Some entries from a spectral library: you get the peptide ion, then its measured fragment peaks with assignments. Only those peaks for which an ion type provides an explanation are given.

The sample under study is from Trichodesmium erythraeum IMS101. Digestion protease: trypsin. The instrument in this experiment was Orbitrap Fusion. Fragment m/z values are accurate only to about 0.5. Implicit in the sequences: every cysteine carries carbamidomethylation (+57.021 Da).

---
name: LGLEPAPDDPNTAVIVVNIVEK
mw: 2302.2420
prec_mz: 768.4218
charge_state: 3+
mz_values: [170.99, 258.07, 276.08, 284.12, 375.11, 413.17, 581.27, 602.23, 603.35, 610.65, 701.28, 800.34, 802.40, 890.45, 908.34, 913.50, 965.50]
intensity_values: [19, 20, 29, 47, 25, 37, 61, 46, 22, 36, 41, 100, 39, 29, 38, 76, 36]
ann: ["b2", "y2-H2O", "y2", "b3", "y3", "b4", "b6", "y5", "y5 13C", "b12++", "y6", "y7", "b16++", "b9-H2O", "b9", "y8", "b19++"]
Reliability: 99%